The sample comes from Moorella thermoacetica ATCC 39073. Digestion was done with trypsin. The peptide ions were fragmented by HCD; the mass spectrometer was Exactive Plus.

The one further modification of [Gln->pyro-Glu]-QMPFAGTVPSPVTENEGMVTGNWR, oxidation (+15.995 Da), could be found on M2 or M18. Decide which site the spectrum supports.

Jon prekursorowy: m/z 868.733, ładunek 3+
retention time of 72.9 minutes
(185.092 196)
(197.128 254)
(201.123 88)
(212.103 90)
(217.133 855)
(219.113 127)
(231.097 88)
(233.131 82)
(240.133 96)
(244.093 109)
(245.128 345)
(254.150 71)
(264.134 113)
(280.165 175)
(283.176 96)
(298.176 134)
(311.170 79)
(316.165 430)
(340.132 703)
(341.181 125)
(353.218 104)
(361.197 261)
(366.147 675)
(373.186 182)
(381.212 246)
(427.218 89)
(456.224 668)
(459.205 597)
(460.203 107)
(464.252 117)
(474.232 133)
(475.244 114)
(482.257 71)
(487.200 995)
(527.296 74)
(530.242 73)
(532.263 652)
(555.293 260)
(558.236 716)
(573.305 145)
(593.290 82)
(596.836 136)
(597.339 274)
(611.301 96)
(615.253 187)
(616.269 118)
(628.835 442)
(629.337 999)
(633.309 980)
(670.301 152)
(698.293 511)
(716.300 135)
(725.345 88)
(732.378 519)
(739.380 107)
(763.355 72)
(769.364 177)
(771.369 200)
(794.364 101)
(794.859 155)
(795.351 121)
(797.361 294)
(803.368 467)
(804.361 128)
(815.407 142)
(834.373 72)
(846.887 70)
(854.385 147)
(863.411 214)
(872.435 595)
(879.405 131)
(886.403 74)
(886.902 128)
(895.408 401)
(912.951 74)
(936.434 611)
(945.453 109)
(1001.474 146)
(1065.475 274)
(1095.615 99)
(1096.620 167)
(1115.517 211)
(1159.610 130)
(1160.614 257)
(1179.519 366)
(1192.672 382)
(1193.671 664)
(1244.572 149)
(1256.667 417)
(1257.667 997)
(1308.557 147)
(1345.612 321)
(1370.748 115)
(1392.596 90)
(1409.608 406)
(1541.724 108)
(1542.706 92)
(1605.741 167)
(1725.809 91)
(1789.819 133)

On the basis of b3 at 340.132, b4 at 487.200 and b5 at 558.236, the site that fits is M18, not M2. site: M18 | peptide: [Gln->pyro-Glu]-QMPFAGTVPSPVTENEGM[Oxidation]VTGNWR.

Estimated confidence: 99%
Fragment matches: 361.20 (y2); 475.24 (y3); 532.26 (y4); 633.31 (y5); 732.38 (y6); 879.41 (y7); 936.43 (y8); 1065.48 (y9); 1179.52 (y10); 1308.56 (y11); 1409.61 (y12); 1605.74 (y14); 803.37 (y14++); 846.89 (y15++); 1789.82 (y16); 895.41 (y16++); 340.13 (b3); 487.20 (b4); 558.24 (b5); 615.25 (b6); 716.30 (b7); 872.44 (y8-CH4SO); 460.20 (y8-NH3++); 1001.47 (y9-CH4SO); 1115.52 (y10-CH4SO); 1345.61 (y12-CH4SO); 1392.60 (y12-NH3); 1541.72 (y14-CH4SO); 771.37 (y14-CH4SO++); 794.36 (y14-H2O++); 794.86 (y14-NH3++); 1725.81 (y16-CH4SO); 863.41 (y16-CH4SO++); 886.40 (y16-H2O++); 886.90 (y16-NH3++); 698.29 (b7-H2O); 797.36 (b8-H2O); 459.21 (a4); 530.24 (a5); 280.17 (int TVP-H2O); 298.18 (int TVP); 316.17 (int PFA); 373.19 (int PFAG); 381.21 (int VPSP); 427.22 (int PVTE); 474.23 (int PFAGT); 482.26 (int PSPVT); 573.31 (int PFAGTV); 611.30 (int PSPVTE); 670.30 (int PVTENE)